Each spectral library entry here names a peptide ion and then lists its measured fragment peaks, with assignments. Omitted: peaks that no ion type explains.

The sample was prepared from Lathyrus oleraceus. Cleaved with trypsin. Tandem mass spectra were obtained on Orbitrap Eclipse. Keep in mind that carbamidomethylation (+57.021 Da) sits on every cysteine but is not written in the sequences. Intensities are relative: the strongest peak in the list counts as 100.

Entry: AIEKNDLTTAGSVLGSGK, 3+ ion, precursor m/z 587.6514
129.102: 12 y1-H2O
130.086: 4 y1-NH3
145.097: 11 int. TA-CO
147.113: 5 y1
157.133: 49 a2
173.092: 6 int. TA
185.129: 12 b2
204.134: 11 y2
215.139: 4 int. LT
240.134: 7 int. EK-H2O
258.145: 4 int. EK
291.167: 14 y3
330.178: 5 y4-H2O
336.168: 4 b6²⁺
343.162: 4 int. NDL
348.188: 38 y4
461.272: 41 y5
471.257: 13 int. KNDL
484.757: 12 b9-H2O²⁺
487.215: 7 int. EKND
560.341: 13 y6
647.372: 20 y7
671.336: 40 b6
686.383: 7 y8-H2O
704.394: 100 y8
757.416: 5 y9-H2O
775.431: 42 y9
784.415: 23 b7
858.464: 4 y10-H2O
867.457: 14 b8-H2O
876.478: 31 y10
885.466: 8 b8
968.503: 5 b9-H2O
977.523: 9 y11
Confidence in the match: very strong

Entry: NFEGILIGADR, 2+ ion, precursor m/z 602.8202
86.096: 4 L/I immonium
88.039: 3 D immonium
102.055: 3 E immonium
120.081: 30 F immonium
175.119: 19 y1
234.124: 84 a2
245.093: 13 b2-NH3
249.124: 4 int. FE-CO
262.119: 31 b2
273.120: 3 y2-NH3
277.119: 5 int. FE
284.198: 3 int. GIL
290.147: 3 y2
300.156: 3 int. EGI
334.141: 6 int. FEG
361.184: 3 y3
373.151: 3 b3-H2O
374.136: 6 b3-NH3
391.163: 21 b3
401.179: 3 y4-NH3
413.241: 2 int. EGIL
418.206: 46 y4
431.158: 8 b4-NH3
448.184: 15 b4
514.264: 3 y5-NH3
531.290: 42 y5
533.274: 6 a5
544.243: 4 b5-NH3
561.269: 5 b5
627.346: 2 y6-NH3
644.374: 81 y6
657.331: 3 b6-NH3
674.352: 3 b6
757.458: 16 y7
814.480: 100 y8
925.512: 10 y9-H2O
943.521: 92 y9
Confidence in the match: very strong